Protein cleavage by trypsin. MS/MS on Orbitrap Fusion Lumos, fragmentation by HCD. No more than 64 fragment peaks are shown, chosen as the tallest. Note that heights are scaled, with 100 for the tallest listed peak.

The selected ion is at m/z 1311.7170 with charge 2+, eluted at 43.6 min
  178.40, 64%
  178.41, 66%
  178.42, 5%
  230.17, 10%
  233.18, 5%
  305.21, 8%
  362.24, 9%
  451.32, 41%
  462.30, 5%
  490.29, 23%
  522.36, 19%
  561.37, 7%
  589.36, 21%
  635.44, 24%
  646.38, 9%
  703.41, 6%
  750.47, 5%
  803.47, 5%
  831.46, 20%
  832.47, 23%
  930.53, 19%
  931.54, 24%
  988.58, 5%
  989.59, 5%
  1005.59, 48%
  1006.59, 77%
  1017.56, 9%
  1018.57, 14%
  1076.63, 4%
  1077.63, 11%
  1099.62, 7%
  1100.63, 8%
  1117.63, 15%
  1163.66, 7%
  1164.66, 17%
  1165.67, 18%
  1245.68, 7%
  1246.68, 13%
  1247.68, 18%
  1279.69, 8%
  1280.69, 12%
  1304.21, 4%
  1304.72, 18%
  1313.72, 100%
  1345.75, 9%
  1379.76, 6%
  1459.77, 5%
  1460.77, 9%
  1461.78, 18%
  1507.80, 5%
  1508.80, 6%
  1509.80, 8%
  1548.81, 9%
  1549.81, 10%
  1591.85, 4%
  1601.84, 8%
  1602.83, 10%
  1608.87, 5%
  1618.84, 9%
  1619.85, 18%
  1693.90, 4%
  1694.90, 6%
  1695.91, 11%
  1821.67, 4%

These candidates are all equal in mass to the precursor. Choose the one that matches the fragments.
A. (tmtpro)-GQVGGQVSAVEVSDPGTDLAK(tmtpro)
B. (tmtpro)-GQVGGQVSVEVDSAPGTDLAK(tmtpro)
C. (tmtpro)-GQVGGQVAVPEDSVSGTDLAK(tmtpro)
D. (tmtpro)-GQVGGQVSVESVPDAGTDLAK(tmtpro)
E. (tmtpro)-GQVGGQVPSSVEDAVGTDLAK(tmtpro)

The answer is (tmtpro)-GQVGGQVSVEVDSAPGTDLAK(tmtpro), option B. The number of matched b and y ions is 13 for A, 17 for B, 12 for C, 13 for D and 12 for E.

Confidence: confident
What each peak is: 451.32 y_1, 522.36 y_2, 635.44 y_3, 750.47 y_4, 1005.59 y_7, 1076.63 y_8, 1163.66 y_9, 362.24 b_1, 490.29 b_2, 589.36 b_3, 646.38 b_4, 703.41 b_5, 831.46 b_6, 930.53 b_7, 1017.56 b_8, 1245.68 b_10, 1459.77 b_12, 462.30 a_2, 561.37 a_3, 803.47 a_6, 305.21 cleaved tag